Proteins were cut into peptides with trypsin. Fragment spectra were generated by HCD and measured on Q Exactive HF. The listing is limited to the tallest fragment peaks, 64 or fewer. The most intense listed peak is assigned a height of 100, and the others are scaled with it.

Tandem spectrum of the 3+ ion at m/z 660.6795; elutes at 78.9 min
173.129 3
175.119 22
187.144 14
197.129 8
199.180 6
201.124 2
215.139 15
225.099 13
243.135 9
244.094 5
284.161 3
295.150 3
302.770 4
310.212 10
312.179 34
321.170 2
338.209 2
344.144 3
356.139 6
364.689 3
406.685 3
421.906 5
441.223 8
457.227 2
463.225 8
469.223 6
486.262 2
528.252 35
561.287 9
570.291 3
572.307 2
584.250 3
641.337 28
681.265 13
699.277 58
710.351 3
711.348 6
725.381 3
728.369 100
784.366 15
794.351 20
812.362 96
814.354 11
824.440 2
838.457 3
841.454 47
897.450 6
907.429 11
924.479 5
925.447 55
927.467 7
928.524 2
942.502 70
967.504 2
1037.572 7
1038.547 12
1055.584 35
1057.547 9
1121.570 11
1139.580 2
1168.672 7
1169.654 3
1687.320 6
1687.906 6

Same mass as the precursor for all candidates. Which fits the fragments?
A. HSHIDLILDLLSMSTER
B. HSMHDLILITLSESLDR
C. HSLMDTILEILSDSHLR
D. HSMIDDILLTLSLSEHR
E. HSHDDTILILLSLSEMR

Candidate D. b and y ion matches: 2 for A, 3 for B, 4 for C, 23 for D and 2 for E.

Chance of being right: 0.99
Fragment assignments:
y6 728.369
b7 812.362
y8 942.502
b6 699.277
b8 925.447
y7 841.454
y4 528.252
y9 1055.584
y2 312.179
y5 641.337
y1 175.119
b7-H2O 794.351
a7 784.366
int. LT 215.139
int. LT-CO 187.144
b6-H2O 681.265
b2 225.099
b10-H2O 1121.570
b8-H2O 907.429
b10-H2O^2 561.287
int. LT-H2O 197.129
b8^2 463.225
y3 441.223
y9-H2O 1037.572
y10 1168.672
a8 897.450
b3 356.139
b4 469.223
y6-NH3 711.348
int. LS-CO 173.129
int. IDD 344.144
b10^2 570.291
y6-H2O 710.351
b7^2 406.685
b5 584.250
y2-NH3 295.150
y6^2 364.689
b10 1139.580
int. LS 201.124
int. IDDI 457.227
y5^2 321.170